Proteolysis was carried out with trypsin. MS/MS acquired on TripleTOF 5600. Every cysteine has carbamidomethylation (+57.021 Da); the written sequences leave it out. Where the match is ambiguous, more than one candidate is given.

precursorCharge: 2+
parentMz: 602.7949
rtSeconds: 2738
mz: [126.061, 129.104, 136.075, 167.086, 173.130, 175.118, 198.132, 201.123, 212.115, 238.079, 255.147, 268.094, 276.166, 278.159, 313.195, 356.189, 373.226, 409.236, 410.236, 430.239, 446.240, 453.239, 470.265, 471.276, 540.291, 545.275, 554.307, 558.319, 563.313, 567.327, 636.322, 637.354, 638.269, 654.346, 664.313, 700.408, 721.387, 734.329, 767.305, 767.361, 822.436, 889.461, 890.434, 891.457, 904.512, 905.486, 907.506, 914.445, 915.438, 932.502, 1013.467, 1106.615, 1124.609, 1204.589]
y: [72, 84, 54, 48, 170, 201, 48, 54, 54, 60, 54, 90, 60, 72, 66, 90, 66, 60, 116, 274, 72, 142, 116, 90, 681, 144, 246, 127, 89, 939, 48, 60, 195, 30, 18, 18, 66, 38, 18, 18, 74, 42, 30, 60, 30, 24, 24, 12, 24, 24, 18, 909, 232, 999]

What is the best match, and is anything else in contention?
SINRS(ph)PPPTR 99%

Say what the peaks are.
* 175.118 = y1
* 276.166 = y2
* 373.226 = y3
* 470.265 = y4
* 567.327 = y5
* 734.329 = y6
* 890.434 = y7
* 201.123 = b2
* 471.276 = b4
* 638.269 = b5
* 356.189 = y3-NH3
* 453.239 = y4-NH3
* 540.291 = b5-H3PO4
* 637.354 = b6-H3PO4
* 932.502 = b9-H3PO4
* 173.130 = a2
* 1204.589 = p

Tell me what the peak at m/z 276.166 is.
What appears at m/z 276.166 is y2, namely the last 2 residues (TR), charge 1+.

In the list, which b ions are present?
b2, b4 and b5.

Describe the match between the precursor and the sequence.
The m/z calculates to 602.7953, so the error is -0.7 ppm.